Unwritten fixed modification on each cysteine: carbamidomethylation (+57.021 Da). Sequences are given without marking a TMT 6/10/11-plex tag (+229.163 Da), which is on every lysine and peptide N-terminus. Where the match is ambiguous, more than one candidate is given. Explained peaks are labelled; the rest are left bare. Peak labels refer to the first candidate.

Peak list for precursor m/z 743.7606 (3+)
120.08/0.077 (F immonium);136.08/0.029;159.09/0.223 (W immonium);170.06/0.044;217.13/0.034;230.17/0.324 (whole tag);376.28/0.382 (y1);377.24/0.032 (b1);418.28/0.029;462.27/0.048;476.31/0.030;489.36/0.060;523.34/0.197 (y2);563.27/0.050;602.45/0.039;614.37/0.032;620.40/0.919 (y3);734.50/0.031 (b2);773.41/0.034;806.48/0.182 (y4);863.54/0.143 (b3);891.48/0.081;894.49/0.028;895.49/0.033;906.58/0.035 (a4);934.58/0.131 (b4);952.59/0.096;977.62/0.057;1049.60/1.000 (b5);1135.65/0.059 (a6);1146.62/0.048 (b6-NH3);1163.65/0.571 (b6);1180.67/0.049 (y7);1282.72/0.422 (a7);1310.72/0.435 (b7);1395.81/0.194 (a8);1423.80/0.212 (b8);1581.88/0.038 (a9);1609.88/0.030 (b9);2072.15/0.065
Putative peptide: FKEAN[Deamidated]NFLWPFK
Probability: 99%
Modified residues: deamidation on N5
Molecular formula: C101[13C]12H164N19[15N]3O24
Calculated monoisotopic mass: 2228.2602 Da
Share of listed intensity explained: 88%
Bond coverage: 11 of 11
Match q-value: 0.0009
Organism: Homo sapiens
Stretches of unproven order: none

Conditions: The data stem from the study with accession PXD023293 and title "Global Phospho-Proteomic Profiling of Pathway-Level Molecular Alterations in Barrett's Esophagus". The specimen is from Homo sapiens. Sample conditions: material: esophageal biopsy; multiplexed: Barrett's esophagus, paired adjacent normal and non-Barrett's control biopsies. The protease here was trypsin. Run on Q Exactive HF-X. Processing: isotope clusters collapsed and converted to charge 1; other peaks left as measured.